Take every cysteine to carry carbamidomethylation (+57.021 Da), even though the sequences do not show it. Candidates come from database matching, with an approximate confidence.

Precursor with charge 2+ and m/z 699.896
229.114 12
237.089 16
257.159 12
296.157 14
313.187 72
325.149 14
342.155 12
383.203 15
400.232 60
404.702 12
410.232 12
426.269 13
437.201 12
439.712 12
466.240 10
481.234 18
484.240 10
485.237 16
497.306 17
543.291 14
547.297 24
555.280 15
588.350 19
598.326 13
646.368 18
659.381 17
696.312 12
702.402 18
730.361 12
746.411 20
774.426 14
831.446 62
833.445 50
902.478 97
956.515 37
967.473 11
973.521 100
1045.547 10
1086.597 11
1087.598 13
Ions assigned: 400.23: y(4); 547.30: y(5); 646.37: y(6); 774.43: y(7); 831.45: y(8); 902.48: y(9); 973.52: y(10); 1086.60: y(11); 313.19: b(3); 426.27: b(4); 497.31: b(5); 383.20: y(4)-NH3; 296.16: b(3)-NH3; 1087.60: y(11) 13C
Proposed peptides:
#1 AIQIAAGQVFPGAR [99%]
Molecular formula: C63H103N19O17 | Calculated monoisotopic mass: 1397.7779 Da | Neutral mass: 1397.777 Da

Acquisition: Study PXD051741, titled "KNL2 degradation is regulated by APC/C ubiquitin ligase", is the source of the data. The sample was sourced from Arabidopsis thaliana. Sample conditions: extract: IgG bead affinity purification, in-gel tryptic digest. Proteins were proteolysed with trypsin. The peptides were measured on maXis.